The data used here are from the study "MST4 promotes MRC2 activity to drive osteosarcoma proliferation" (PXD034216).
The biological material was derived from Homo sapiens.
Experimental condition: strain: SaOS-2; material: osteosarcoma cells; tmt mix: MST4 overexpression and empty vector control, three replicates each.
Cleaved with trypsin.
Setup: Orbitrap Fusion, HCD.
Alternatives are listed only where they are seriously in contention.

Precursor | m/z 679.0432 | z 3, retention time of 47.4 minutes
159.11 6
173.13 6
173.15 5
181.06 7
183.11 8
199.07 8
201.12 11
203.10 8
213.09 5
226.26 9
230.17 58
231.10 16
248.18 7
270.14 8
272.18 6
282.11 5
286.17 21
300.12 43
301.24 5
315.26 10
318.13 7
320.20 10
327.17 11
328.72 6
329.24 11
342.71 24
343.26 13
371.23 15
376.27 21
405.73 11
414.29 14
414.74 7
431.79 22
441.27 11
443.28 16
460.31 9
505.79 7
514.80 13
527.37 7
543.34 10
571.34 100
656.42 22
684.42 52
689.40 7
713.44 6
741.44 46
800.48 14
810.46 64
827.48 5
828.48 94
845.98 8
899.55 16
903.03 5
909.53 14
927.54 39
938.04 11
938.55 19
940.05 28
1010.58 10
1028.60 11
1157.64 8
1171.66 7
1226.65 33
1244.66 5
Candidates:
1) (+229.16)-VNQIGSVTESLQACK(+229.16) (likely)
2) (+229.16)-VNQIGSVTESIQACK(+229.16) (unlikely)
Annotation (first sequence): y1 (376.27), b1 (329.24), b2 (443.28), b3 (571.34), b4 (684.42), b5 (741.44), b6 (828.48), b7 (927.54), b8 (1028.60), b9 (1157.64), b10 (1244.66), b6-H2O (810.46), b7-H2O (909.53), b8-H2O (1010.58), b10-H2O (1226.65), a1 (301.24), a3 (543.34), a4 (656.42), a6 (800.48), a7 (899.55), int. VT-CO (173.13), int. VT-H2O (183.11), int. VT (201.12), int. TE-CO (203.10), int. TE-H2O (213.09), int. TE (231.10), int. TES-H2O (300.12), int. TES (318.13), cleaved tag (230.17)